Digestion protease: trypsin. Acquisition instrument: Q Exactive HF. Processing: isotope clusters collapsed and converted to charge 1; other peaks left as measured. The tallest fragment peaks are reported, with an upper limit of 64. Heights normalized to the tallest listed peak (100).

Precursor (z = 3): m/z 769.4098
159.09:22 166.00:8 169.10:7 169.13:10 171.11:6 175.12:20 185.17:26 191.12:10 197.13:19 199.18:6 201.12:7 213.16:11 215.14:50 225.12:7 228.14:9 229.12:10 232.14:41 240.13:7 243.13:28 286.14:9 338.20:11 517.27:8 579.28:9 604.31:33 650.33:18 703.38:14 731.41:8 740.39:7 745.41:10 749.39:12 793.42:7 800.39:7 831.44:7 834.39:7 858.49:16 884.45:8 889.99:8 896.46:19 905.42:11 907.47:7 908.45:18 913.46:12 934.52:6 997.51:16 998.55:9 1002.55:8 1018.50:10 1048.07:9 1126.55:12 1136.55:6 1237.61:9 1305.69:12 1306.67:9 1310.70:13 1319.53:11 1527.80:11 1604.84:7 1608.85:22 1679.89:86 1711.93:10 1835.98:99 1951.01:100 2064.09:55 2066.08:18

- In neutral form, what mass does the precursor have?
  2305.208 Da. Working: subtract the proton mass 1.00728 from the m/z, then multiply by 3.

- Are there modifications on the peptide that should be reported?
  No, none to report.

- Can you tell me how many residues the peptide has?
  22 residues in total.

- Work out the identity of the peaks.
  1951.01: y19; 1835.98: y18; 1679.89: y16; 2064.09: y20; 215.14: a2; 232.14: y2; 604.31: y6; 243.13: b2; 1608.85: y15; 175.12: y1; 197.13: internal PV; 703.38: y7; 1305.69: y13; 229.12: internal LD; 169.13: internal PV-CO; 228.14: internal GVA; 517.27: y5; 889.99: y17++; 907.47: y9; 201.12: internal VT; 831.44: y16-H2O++; 225.12: b2-H2O; 793.42: b15-H2O++; 171.11: internal VA

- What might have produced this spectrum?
  ELLDGVAFRPVTTGFVSGLDGR (confidence 0.99)